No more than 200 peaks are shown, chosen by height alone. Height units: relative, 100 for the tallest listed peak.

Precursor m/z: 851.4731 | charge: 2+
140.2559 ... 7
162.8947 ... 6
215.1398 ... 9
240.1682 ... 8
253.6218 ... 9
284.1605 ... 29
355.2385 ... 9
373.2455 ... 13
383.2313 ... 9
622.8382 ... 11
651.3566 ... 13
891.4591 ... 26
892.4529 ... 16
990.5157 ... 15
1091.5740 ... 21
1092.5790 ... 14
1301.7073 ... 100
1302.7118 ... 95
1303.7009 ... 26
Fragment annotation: b2 215.1398; b3-18 284.1605; b4-18 383.2313; y13^2 651.3566; y9 891.4591; y10 990.5157; y11 1091.5740; y11+i 1092.5790; y13 1301.7073; y13+i 1302.7118
ID: ITSVPLTVATTGGLTDR
Confidence: 0.90
Molecular formula: C73H128N20O26
Precursor error: +0.5 ppm
Bonds covered: 5 of 16
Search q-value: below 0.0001
From protein: Phenylalanine--tRNA ligase beta subunit (pheT, A0A0D8FSR6)
Precursor neutral mass: 1700.932 Da
Stretches of unproven order: I1-T2, S3-V4, P5-L6, A9-R17

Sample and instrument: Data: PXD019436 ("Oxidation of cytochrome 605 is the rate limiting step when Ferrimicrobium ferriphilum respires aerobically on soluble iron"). Species sampled: Ferrimicrobium acidiphilum DSM 19497. Recorded for this sample: strain: DSM 19497; material: cells. The proteins were cleaved with trypsin. The instrument in this experiment was Orbitrap Fusion; ions were fragmented by HCD.